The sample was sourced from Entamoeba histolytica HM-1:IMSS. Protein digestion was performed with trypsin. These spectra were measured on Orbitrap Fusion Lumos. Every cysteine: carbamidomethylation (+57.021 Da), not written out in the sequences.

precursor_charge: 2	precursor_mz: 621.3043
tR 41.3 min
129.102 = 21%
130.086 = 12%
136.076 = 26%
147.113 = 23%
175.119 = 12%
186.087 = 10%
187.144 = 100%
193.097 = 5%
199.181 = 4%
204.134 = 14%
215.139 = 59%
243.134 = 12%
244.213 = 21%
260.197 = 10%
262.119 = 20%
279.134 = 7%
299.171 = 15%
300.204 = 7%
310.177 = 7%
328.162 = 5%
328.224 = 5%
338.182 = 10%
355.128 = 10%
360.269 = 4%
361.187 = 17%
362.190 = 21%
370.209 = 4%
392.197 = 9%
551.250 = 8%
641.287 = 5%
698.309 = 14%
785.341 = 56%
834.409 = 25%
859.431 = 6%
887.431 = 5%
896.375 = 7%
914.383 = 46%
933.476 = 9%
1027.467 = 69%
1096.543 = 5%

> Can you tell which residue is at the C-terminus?
Arginine, R.

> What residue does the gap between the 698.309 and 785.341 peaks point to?
That is a gap of 87.032, so it matches serine (S) (residue mass 87.032).

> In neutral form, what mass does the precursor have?
1240.594 Da, calculated as (m/z − 1.00728) × 2.

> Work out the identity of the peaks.
* 175.119 = y1
* 338.182 = y2
* 641.287 = y5
* 698.309 = y6
* 785.341 = y7
* 914.383 = y8
* 1027.467 = y9
* 215.139 = b2
* 328.224 = b3
* 896.375 = y8-H2O
* 187.144 = a2
* 243.134 = internal LE
* 136.076 = Imm-Y

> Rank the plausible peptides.
TILESGSSEYR
Match confidence: confident, 99%

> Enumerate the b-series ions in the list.
b2 and b3.

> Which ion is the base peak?
Assignment for m/z 187.144: a2, i.e. the first 2 residues (TI), charge 1+, minus CO.